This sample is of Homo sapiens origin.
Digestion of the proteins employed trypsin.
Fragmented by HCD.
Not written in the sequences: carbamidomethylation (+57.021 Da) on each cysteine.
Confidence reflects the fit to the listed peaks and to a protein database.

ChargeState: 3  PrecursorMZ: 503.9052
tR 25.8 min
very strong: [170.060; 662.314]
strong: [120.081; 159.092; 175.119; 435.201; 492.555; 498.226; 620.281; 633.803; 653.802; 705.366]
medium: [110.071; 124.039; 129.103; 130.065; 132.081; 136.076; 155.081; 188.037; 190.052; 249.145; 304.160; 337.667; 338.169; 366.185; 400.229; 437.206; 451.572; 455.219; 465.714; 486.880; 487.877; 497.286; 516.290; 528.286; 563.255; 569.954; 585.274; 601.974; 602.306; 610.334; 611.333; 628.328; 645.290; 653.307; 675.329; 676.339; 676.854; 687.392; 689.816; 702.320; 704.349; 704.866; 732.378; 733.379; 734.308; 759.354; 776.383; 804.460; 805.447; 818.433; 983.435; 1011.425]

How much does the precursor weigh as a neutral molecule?
1508.694 Da [(m/z − 1.00728) × 3].

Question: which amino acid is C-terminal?
Arginine, written R.

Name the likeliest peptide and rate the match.
WGTR[Methyl]GGFNGQMER, probability 99%

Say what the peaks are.
  120.081 imm F
  159.092 imm W
  175.119 y1
  304.160 y2
  435.201 y3
  437.206 b8-17(2+)
  465.714 b9-17(2+)
  498.226 y9(2+)
  563.255 y4
  620.281 y5
  633.803 y11(2+)
  653.307 y12-18(2+)
  653.802 y12-17(2+)
  662.314 y12(2+)
  759.354 b7-17
  776.383 b7

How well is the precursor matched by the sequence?
The expected m/z is 503.9054, making the error -0.3 ppm.